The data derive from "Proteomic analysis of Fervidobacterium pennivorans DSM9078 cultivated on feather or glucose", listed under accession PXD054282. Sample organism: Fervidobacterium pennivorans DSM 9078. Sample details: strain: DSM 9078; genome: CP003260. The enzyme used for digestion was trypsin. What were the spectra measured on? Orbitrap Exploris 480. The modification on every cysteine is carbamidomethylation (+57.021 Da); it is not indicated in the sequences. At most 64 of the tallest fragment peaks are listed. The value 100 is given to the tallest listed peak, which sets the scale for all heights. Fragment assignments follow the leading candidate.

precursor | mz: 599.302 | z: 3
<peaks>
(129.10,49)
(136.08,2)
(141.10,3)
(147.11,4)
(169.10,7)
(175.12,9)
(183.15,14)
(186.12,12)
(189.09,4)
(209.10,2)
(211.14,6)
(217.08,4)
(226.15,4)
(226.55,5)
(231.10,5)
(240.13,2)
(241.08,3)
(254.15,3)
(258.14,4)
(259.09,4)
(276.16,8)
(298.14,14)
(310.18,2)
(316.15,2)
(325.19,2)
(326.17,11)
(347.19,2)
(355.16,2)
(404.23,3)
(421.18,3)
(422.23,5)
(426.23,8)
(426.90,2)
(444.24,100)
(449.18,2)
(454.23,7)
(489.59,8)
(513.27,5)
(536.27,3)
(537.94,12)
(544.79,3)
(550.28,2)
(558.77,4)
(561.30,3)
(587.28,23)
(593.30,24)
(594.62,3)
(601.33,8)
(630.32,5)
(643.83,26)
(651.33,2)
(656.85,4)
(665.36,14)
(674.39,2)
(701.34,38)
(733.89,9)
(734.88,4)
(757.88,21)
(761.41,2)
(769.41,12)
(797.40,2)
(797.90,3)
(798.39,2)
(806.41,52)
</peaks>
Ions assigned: 175.12 (y1) | 561.30 (y4) | 544.79 (y8(2+)) | 601.33 (y9(2+)) | 665.36 (y10(2+)) | 733.89 (y11(2+)) | 489.59 (y11(3+)) | 769.41 (y12(2+)) | 513.27 (y12(3+)) | 259.09 (b2) | 536.27 (y8-17(2+)) | 656.85 (y10-17(2+)) | 241.08 (b2-18) | 449.18 (b4-18) | 231.10 (a2) | 593.30 (precursor-18(3+))
Matches:
1) EEAHQIREEIEKER	confident, 99%
Share of listed intensity explained: 19% | Bonds covered: 7 of 13 | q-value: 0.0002 | Protein match: Ribonuclease Y (rny, H9UDW2) | Residues: 68-81 | Taxon: Fervidobacterium pennivorans | Precursor neutral mass: 1794.884 Da